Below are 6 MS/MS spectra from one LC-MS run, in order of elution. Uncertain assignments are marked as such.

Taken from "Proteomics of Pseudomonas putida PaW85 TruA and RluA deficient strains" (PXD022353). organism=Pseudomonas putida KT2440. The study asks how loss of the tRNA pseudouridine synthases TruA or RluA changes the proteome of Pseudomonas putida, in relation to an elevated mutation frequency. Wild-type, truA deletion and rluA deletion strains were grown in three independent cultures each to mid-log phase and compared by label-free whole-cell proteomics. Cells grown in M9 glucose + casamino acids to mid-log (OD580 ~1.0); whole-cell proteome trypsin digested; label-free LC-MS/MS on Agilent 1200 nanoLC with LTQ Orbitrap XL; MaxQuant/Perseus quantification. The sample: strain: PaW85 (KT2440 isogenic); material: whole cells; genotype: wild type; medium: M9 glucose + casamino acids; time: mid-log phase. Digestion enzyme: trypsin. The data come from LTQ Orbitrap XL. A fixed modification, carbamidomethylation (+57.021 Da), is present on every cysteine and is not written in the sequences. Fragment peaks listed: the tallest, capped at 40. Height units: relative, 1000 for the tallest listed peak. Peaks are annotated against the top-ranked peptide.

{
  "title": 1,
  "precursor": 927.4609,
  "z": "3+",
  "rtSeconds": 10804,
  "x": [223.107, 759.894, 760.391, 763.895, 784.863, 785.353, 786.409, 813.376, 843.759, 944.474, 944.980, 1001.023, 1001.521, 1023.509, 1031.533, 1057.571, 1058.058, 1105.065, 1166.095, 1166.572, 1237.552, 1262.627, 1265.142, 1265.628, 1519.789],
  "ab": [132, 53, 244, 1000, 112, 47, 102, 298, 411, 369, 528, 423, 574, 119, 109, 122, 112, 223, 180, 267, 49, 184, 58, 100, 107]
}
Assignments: 763.895 y14++ | 944.474 y17++ | 1001.023 y18++ | 1057.571 y19++ | 1166.095 y21++ | 1265.142 y23++ | 843.759 y23+++ | 223.107 a2 | 944.980 y17++ 13C | 1001.521 y18++ 13C
Match: SYPTGCIIFVDPEVEANTGDRVIAR picked at isotope +1
Reliability: very likely, 90%
Alternatives: nothing close
Backbone bonds with an ion: 6 of 24 | Organism: Pseudomonas putida

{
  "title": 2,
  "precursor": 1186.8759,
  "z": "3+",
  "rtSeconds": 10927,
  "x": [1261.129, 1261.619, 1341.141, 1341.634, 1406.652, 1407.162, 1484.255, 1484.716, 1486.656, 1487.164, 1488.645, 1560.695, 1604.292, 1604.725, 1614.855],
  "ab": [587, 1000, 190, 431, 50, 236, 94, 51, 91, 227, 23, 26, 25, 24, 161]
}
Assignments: 1261.619 y25++ | 1341.634 y26++ | 1407.162 y27++ | 1487.164 y28++ | 1560.695 y29++
Match: SVYSFCMCPGGTVVAATSEPGRVVTN(deam)GMSQYSR picked at isotope +2
Reliability: toss-up, 45%
Alternatives: SVYSFCMCPGGTVVAATSEPGRVVTNGMSQYSR picked at isotope +3 (long shot, 10%)

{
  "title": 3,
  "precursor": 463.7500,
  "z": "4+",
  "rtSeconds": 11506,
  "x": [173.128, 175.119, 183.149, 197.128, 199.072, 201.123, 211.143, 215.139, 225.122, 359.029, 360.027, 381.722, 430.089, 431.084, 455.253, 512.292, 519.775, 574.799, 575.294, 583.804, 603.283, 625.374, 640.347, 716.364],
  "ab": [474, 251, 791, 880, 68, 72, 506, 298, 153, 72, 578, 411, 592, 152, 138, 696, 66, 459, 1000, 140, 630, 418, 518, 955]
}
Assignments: 175.119 y1 | 512.292 y4 | 625.374 y5 | 381.722 y6++ | 455.253 y7++ | 519.775 y8++ | 583.804 y9++ | 640.347 y10++ | 574.799 y9-H2O++ | 575.294 y9-NH3++ | 225.122 b2-H2O | 215.139 a2 | 173.128 int(SL-CO) | 201.123 int(SL)
Match: ELESLLQEFHISHIR picked at isotope +1
Reliability: near certain, 99%
Alternatives: nothing close
Backbone bonds with an ion: 8 of 14 | Organism: Pseudomonas putida

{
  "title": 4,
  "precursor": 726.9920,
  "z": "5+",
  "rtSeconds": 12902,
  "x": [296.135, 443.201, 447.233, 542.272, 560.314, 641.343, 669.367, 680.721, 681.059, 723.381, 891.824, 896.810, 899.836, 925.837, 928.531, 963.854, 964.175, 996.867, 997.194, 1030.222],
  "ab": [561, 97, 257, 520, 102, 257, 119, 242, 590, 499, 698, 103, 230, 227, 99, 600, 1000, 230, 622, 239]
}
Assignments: 891.824 y25+++ | 963.854 y27+++ | 996.867 y28+++ | 296.135 b3 | 443.201 b4 | 542.272 b5 | 641.343 b6 | 997.194 y28+++ 13C
Match: SHAFVVVDTPEQAVDRLAALHEQATGALSQALKR picked at isotope +2
Reliability: toss-up, 60%
Alternatives: nothing close

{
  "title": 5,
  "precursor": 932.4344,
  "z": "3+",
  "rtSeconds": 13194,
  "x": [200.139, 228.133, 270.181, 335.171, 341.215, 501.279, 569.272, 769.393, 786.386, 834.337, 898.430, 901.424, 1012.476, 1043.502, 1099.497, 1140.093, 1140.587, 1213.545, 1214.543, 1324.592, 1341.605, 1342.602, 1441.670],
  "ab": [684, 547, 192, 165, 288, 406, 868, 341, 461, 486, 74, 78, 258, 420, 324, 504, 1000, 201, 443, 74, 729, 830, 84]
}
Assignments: 335.171 y3 | 569.272 y5 | 769.393 y7 | 898.430 y8 | 1012.476 y9 | 1099.497 y10 | 1213.545 y11 | 1341.605 y13 | 228.133 b2 | 341.215 b3 | 1324.592 y13-NH3 | 200.139 a2 | 1214.543 y11 13C | 1342.602 y13 13C
Match: NLLDGTFSGSSFQVGANSNESISFGMK picked at isotope +1
Reliability: toss-up, 60%
Alternatives: NLLDGTFSGSSFQ(deam)VGANSNESISFGMK (long shot, 15%)

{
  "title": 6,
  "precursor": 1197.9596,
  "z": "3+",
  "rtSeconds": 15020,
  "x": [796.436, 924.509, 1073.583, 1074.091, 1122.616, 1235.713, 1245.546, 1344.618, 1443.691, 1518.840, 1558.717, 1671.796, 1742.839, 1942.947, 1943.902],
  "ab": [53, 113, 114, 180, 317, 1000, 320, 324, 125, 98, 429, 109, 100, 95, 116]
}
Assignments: 1245.546 y10 | 1344.618 y11 | 1443.691 y12 | 1558.717 y13 | 1671.796 y14 | 1742.839 y15 | 1942.947 y17 | 1122.616 b11 | 1235.713 b12 | 1518.840 b14 | 1073.583 b20++ | 1074.091 b20++ 13C
Match: IAVSAIRNPAELPWKAEAIDVVFECTGLFTDR picked at isotope +3
Reliability: very likely, 85%
Alternatives: nothing close
Backbone bonds with an ion: 10 of 31 | Organism: Pseudomonas putida